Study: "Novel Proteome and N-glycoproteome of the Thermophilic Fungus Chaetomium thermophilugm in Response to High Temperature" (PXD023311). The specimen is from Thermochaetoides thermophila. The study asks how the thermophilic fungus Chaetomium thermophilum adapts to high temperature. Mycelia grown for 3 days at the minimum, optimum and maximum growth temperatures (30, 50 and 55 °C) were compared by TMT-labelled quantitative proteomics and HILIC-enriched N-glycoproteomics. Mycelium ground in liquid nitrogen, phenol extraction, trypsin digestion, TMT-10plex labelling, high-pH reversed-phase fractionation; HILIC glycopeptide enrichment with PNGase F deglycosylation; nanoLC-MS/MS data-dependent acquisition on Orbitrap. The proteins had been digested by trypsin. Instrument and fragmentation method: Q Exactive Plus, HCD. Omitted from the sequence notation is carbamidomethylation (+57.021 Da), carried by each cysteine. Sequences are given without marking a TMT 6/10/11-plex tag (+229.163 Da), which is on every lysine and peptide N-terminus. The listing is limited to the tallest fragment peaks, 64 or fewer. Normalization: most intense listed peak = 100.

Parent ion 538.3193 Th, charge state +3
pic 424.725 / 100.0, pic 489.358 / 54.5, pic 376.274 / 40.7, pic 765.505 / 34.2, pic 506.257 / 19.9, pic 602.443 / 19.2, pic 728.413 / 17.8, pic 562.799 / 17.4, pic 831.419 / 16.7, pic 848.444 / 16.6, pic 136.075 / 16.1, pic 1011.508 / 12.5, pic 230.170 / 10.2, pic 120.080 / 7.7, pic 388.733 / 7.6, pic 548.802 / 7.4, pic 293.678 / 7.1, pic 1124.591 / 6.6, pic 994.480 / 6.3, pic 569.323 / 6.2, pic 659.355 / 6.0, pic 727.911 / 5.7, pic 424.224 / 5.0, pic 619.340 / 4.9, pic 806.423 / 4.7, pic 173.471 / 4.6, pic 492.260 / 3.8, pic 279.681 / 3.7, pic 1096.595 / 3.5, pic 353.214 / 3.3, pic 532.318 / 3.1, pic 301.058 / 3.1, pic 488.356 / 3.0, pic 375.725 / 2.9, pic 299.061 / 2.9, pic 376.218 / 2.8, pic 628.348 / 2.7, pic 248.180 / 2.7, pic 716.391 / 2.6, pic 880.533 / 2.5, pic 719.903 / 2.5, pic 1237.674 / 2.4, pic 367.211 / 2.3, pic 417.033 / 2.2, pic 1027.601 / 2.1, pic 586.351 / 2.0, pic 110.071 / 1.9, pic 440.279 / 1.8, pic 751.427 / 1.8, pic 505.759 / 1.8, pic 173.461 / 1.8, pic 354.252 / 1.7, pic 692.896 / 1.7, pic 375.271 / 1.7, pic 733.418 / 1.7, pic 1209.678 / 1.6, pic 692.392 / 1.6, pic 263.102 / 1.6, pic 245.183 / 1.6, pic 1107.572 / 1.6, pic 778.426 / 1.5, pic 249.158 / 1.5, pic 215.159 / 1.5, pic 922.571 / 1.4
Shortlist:
#1 RAEFDYLLK: 99%
Chemical formula: C70[13C]8H123N15[15N]2O19
Calculated mass: 1611.9390 Da
Matched intensity: 79%
Bonds covered: 6 of 8
Protein: Elongation factor G, mitochondrial (MEF1, G0SBX5)
Location: 1081-1089
Protein's organism: Chaetomium thermophilum
Measured neutral mass: 1611.936 Da
Assignments: {"376.27": "y1", "489.36": "y2", "245.18": "y2²⁺", "602.44": "y3", "765.51": "y4", "880.53": "y5", "1027.60": "y6", "586.35": "b3", "293.68": "b3²⁺", "733.42": "b4", "367.21": "b4²⁺", "848.44": "b5", "424.73": "b5²⁺", "1011.51": "b6", "506.26": "b6²⁺", "1124.59": "b7", "562.80": "b7²⁺", "1237.67": "b8", "619.34": "b8²⁺", "1209.68": "y8-H2O", "440.28": "b2-NH3", "569.32": "b3-NH3", "716.39": "b4-NH3", "831.42": "b5-NH3", "994.48": "b6-NH3", "1107.57": "b7-NH3", "1096.60": "a7", "532.32": "precursor-H2O³⁺", "263.10": "internal-FD", "120.08": "imm. F", "136.08": "imm. Y", "230.17": "tag ion"}